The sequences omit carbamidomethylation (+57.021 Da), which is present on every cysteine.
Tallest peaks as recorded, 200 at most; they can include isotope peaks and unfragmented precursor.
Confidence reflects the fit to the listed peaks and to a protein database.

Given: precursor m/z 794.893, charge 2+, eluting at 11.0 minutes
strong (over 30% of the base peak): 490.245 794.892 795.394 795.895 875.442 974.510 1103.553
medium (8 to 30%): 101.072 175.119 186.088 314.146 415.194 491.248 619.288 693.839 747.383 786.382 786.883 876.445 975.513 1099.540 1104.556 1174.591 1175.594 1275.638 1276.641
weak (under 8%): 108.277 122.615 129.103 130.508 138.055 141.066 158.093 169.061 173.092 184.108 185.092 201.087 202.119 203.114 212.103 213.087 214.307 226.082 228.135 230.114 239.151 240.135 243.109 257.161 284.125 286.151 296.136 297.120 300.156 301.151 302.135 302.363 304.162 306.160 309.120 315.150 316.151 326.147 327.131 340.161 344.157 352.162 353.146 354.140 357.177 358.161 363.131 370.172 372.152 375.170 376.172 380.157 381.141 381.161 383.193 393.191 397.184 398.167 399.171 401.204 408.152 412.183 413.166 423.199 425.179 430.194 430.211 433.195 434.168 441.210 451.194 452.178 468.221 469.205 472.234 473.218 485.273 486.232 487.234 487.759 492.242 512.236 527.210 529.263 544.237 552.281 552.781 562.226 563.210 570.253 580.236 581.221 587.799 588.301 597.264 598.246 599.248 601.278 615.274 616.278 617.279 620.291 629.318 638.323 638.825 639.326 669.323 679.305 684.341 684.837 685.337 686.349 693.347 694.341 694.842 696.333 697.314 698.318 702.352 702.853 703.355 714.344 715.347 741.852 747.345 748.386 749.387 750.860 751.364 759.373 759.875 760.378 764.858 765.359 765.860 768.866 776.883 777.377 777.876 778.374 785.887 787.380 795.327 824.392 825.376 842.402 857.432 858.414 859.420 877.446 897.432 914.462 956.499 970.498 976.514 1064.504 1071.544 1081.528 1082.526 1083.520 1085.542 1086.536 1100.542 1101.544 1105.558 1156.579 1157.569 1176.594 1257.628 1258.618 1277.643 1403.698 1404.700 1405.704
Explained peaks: [(101.072, "imm. Q"), (158.093, "a2"), (169.061, "b2-NH3"), (173.092, "int(TA)"), (175.119, "y1"), (185.092, "int(PS)"), (186.088, "b2"), (201.087, "int(AE)"), (202.119, "int(QT-CO)"), (212.103, "int(QT-H2O)"), (228.135, "int(VQ)"), (230.114, "int(QT)"), (243.109, "int(NQ)"), (257.161, "int(QK)"), (284.125, "int(TAE-H2O)"), (286.151, "a3"), (296.136, "b3-H2O"), (297.120, "b3-NH3"), (300.156, "int(AEV)"), (301.151, "int(QTA)"), (302.135, "int(TAE)"), (306.160, "y2"), (314.146, "b3"), (315.150, "b3 M+1"), (326.147, "int(NQT-H2O)"), (344.157, "int(NQT)"), (357.177, "int(EVQ)"), (393.191, "y3"), (397.184, "b4-H2O"), (398.167, "b4-NH3"), (399.171, "b4-NH3 M+1"), (401.204, "int(TAEV)"), (415.194, "b4"), (430.194, "int(QTAE)"), (468.221, "b5-H2O"), (469.205, "b5-NH3"), (472.234, "y4-H2O"), (473.218, "y4-NH3"), (485.273, "int(EVQK)"), (486.232, "b5"), (487.234, "b5 M+1"), (487.759, "y8^2"), (490.245, "y4"), (491.248, "y4 M+1"), (552.281, "y9^2"), (552.781, "y9^2 M+1"), (587.799, "y10^2"), (588.301, "y10^2 M+1"), (597.264, "b6-H2O"), (598.246, "b6-NH3"), (599.248, "b6-NH3 M+1"), (601.278, "y5-H2O"), (615.274, "b6"), (616.278, "b6 M+1"), (617.279, "b6 M+2"), (619.288, "y5"), (620.291, "y5 M+1"), (629.318, "y11-H2O^2"), (638.323, "y11^2"), (638.825, "y11^2 M+1"), (639.326, "y11^2 M+2"), (686.349, "a7"), (693.347, "y12-H2O^2"), (693.839, "y12-NH3^2"), (694.341, "y12-NH3^2 M+1"), (694.842, "y12-NH3^2 M+2"), (696.333, "b7-H2O"), (697.314, "b7-NH3"), (698.318, "b7-NH3 M+1"), (702.352, "y12^2"), (702.853, "y12^2 M+1"), (703.355, "y12^2 M+2"), (714.344, "b7"), (715.347, "b7 M+1"), (747.383, "y6"), (748.386, "y6 M+1"), (749.387, "y6 M+2"), (750.860, "y13-NH3^2"), (751.364, "y13-NH3^2 M+1"), (759.373, "y13^2"), (759.875, "y13^2 M+1"), (760.378, "y13^2 M+2"), (785.887, "prec-H2O^2"), (786.382, "prec-NH3^2"), (786.883, "prec-NH3^2 M+1"), (787.380, "prec-NH3^2 M+2"), (794.892, "prec^2"), (795.394, "prec^2 M+1"), (795.895, "prec^2 M+2"), (824.392, "b8-H2O"), (825.376, "b8-NH3"), (842.402, "b8"), (857.432, "y7-H2O"), (858.414, "y7-NH3"), (859.420, "y7-NH3 M+1"), (875.442, "y7"), (876.445, "y7 M+1"), (877.446, "y7 M+2"), (956.499, "y8-H2O"), (970.498, "b9"), (974.510, "y8"), (975.513, "y8 M+1"), (976.514, "y8 M+2"), (1071.544, "a10"), (1081.528, "b10-H2O"), (1082.526, "b10-H2O M+1"), (1083.520, "b10-H2O M+2"), (1085.542, "y9-H2O"), (1086.536, "y9-H2O M+1"), (1099.540, "b10"), (1100.542, "b10 M+1"), (1101.544, "b10 M+2"), (1103.553, "y9"), (1104.556, "y9 M+1"), (1105.558, "y9 M+2"), (1156.579, "y10-H2O"), (1157.569, "y10-NH3"), (1174.591, "y10"), (1175.594, "y10 M+1"), (1176.594, "y10 M+2"), (1257.628, "y11-H2O"), (1275.638, "y11"), (1276.641, "y11 M+1"), (1277.643, "y11 M+2"), (1403.698, "y12"), (1404.700, "y12 M+1"), (1405.704, "y12 M+2")]
Peptide call: ANQTAEVQKEPSMR
Probability: 99%
Chemical formula: C64H109N21O24S | Monoisotopic mass: 1587.7675 Da | Matched intensity: 88% | Cleavages seen: 13 of 13 | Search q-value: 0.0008 | Organism: Legionella pneumophila | Residues whose order the peaks leave open: none

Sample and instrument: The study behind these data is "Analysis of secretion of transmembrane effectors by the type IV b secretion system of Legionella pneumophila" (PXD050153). Species: Legionella pneumophila. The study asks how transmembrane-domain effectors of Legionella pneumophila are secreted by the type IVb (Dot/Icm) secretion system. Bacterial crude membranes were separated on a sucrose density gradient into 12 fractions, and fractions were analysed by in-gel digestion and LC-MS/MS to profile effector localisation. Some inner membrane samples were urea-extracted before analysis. The peptides come from proteins digested with trypsin. Spectra were acquired by HCD fragmentation; the instrument was Q Exactive.